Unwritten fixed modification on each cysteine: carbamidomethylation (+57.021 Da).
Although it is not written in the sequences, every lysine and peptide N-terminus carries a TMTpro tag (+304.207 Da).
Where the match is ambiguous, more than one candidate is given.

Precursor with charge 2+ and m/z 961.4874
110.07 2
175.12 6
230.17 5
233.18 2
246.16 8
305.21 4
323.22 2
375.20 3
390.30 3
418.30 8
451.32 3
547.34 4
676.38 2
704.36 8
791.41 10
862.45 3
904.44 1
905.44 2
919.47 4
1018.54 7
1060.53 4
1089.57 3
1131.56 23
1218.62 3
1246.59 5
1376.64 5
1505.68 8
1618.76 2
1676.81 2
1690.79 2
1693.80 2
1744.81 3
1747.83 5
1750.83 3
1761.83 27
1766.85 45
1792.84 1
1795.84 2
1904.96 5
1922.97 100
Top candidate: LEEDAGVAESIEEAR
P(correct): 99%
Formula: C74[13C]7H133N19[15N]2O32 | Calculated mass: 1920.9601 Da | Matched intensity: 33% | Backbone bonds with an ion: 12 of 14 | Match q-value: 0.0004 | Source protein: Myosin-10-like isoform X1 (LOC103062396, A0A9F5IRA6) | Measured neutral mass: 1920.960 Da
Peak labels: 175.12 -> y1 | 246.16 -> y2 | 305.21 -> whole tag | 375.20 -> y3 | 390.30 -> a1 | 418.30 -> b1 | 547.34 -> b2 | 676.38 -> b3 | 704.36 -> y6 | 791.41 -> b4 | 862.45 -> b5 | 904.44 -> y8 | 919.47 -> b6 | 1018.54 -> b7 | 1060.53 -> y10 | 1089.57 -> b8 | 1131.56 -> y11 | 1218.62 -> b9 | 1246.59 -> y12 | 1676.81 -> b13

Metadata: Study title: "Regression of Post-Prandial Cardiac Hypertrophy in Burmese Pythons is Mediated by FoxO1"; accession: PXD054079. Organism(s): Python bivittatus. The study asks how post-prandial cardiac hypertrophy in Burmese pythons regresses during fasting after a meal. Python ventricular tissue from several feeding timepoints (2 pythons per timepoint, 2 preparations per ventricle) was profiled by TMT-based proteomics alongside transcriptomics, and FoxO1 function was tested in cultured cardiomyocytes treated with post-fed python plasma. The sample: material: heart ventricle tissue; mixed: pooled feeding timepoints (TMT multiplex). The protein sample was treated with trypsin for digestion. Instrument for these spectra: Q Exactive HF-X. Fragment peaks have been charge-reduced to 1+ wherever their charge could be determined.